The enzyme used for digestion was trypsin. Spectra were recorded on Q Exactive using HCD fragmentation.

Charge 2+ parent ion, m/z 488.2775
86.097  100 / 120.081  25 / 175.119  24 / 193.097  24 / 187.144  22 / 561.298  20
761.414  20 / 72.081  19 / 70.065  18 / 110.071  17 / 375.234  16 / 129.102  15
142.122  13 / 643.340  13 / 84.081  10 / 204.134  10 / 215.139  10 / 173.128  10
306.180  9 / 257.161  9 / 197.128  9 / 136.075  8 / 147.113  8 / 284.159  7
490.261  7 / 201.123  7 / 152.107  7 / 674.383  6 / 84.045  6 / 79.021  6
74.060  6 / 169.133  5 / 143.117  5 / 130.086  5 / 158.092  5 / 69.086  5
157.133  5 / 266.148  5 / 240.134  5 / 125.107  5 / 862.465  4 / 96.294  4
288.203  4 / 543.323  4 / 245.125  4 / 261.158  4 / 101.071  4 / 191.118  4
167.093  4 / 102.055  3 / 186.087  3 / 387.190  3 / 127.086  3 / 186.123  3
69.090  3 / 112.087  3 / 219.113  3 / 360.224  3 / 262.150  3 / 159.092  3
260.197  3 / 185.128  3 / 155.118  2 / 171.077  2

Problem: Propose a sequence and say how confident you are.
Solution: LTSLADLSR
ID confidence: confident, 99%
Other candidates: nothing close

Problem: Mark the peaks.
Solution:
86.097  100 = immonium L/I / 120.081  25 = unassigned / 175.119  24 = y1 / 193.097  24 = unassigned / 187.144  22 = a2 / 561.298  20 = y5
761.414  20 = y7 / 72.081  19 = unassigned / 70.065  18 = unassigned / 110.071  17 = unassigned / 375.234  16 = y3 / 129.102  15 = unassigned
142.122  13 = unassigned / 643.340  13 = unassigned / 84.081  10 = unassigned / 204.134  10 = unassigned / 215.139  10 = b2 / 173.128  10 = internal-SL-CO
306.180  9 = unassigned / 257.161  9 = unassigned / 197.128  9 = b2-H2O / 136.075  8 = unassigned / 147.113  8 = unassigned / 284.159  7 = b3-H2O
490.261  7 = y4 / 201.123  7 = internal-SL / 152.107  7 = unassigned / 674.383  6 = y6 / 84.045  6 = unassigned / 79.021  6 = unassigned
74.060  6 = immonium T / 169.133  5 = unassigned / 143.117  5 = unassigned / 130.086  5 = unassigned / 158.092  5 = y1-NH3 / 69.086  5 = unassigned
157.133  5 = internal-LA-CO / 266.148  5 = unassigned / 240.134  5 = unassigned / 125.107  5 = unassigned / 862.465  4 = y8 / 96.294  4 = unassigned
288.203  4 = unassigned / 543.323  4 = unassigned / 245.125  4 = y2-NH3 / 261.158  4 = unassigned / 101.071  4 = unassigned / 191.118  4 = unassigned
167.093  4 = unassigned / 102.055  3 = unassigned / 186.087  3 = unassigned / 387.190  3 = unassigned / 127.086  3 = unassigned / 186.123  3 = unassigned
69.090  3 = unassigned / 112.087  3 = immonium R-NH3 / 219.113  3 = unassigned / 360.224  3 = unassigned / 262.150  3 = y2 / 159.092  3 = unassigned
260.197  3 = unassigned / 185.128  3 = internal-LA / 155.118  2 = unassigned / 171.077  2 = unassigned

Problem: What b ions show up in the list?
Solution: b2.

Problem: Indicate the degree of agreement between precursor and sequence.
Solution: With a calculated m/z of 488.2771, the error comes to +0.8 ppm.

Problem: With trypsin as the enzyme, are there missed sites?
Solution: It has none.